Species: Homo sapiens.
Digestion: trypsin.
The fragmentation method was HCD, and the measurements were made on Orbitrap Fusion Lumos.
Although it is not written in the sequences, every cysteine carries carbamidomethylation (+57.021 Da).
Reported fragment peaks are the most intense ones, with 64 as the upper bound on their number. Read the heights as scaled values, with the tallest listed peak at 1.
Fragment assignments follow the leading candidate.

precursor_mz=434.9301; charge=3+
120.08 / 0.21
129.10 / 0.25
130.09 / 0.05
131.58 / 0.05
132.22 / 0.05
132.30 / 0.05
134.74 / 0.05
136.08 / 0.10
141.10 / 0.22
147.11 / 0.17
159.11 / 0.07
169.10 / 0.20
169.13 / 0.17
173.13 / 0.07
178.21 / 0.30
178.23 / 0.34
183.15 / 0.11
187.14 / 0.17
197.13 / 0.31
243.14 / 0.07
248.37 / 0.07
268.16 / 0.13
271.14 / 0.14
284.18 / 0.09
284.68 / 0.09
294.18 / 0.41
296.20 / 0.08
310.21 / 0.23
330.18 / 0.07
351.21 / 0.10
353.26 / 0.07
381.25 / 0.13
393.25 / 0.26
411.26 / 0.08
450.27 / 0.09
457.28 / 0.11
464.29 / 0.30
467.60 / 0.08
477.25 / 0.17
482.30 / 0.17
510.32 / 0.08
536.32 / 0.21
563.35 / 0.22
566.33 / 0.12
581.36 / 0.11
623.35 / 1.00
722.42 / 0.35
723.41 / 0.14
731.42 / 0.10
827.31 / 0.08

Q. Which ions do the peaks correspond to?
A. [(623.35, "y4"), (294.18, "y2"), (722.42, "y5"), (197.13, "internal PV"), (464.29, "b5-H2O"), (129.10, "y1-H2O"), (310.21, "internal PVL"), (563.35, "b6-H2O"), (141.10, "a2"), (536.32, "y3"), (120.08, "imm(F)"), (169.10, "b2"), (169.13, "internal PV-CO"), (477.25, "internal SK(+114.04)F"), (147.11, "y1"), (482.30, "b5"), (381.25, "b4"), (268.16, "b3"), (581.36, "b6"), (411.26, "internal PVLT"), (353.26, "a4"), (330.18, "internal SK(+114.04)"), (130.09, "y1-NH3")]

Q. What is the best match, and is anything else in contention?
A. APVLTVVSK(+114.04)FK, probability 0.99

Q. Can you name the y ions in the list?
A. y1, y2, y3, y4 and y5.